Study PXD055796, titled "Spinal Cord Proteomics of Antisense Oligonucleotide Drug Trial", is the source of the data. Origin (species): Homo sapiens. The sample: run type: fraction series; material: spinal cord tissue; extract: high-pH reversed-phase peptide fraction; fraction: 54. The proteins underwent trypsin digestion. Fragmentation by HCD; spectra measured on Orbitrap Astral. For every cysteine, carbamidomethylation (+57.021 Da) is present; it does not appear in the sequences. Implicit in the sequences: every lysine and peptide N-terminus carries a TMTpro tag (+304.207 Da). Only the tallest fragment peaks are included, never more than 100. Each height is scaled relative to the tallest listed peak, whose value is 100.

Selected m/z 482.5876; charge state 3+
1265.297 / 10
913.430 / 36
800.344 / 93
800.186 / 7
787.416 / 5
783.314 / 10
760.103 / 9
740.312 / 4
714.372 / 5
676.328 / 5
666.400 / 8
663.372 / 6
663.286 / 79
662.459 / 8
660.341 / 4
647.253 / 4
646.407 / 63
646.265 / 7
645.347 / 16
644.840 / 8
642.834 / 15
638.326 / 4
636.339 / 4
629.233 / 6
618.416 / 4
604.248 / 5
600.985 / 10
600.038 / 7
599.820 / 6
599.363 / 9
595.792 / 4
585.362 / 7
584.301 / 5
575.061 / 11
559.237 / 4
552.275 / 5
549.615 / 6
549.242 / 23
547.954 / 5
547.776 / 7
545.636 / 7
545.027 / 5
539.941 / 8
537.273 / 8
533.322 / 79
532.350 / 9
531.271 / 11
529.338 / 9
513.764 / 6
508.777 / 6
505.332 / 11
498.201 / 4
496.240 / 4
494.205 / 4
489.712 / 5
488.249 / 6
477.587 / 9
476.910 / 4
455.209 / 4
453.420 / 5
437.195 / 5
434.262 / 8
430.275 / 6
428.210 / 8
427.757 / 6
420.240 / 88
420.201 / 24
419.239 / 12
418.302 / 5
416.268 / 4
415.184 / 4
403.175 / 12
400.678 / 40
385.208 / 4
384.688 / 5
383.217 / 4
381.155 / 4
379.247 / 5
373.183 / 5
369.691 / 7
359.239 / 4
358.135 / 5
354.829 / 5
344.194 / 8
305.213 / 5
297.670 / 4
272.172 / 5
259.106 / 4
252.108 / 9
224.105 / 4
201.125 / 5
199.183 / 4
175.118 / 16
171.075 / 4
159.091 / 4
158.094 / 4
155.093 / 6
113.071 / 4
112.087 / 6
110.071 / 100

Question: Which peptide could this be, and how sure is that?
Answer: DIIHNENMR (99%)

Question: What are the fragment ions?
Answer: 110.071 is imm H, 112.087 is imm R-17, 158.094 is y1-17, 175.118 is y1, 252.108 is internal HN, 305.213 is intact tag, 358.135 is internal NEN, 400.678 is y6^2+, 403.175 is y3-17, 420.201 is y3, 420.240 is b1, 476.910 is parent-17^3+, 505.332 is a2, 513.764 is y8^2+, 533.322 is b2, 549.242 is y4, 618.416 is a3, 646.265 is y5-17, 646.407 is b3, 663.286 is y5, 783.314 is y6-17, 800.344 is y6, 913.430 is y7

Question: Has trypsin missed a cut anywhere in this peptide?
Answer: No.

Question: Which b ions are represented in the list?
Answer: b1, b2 and b3.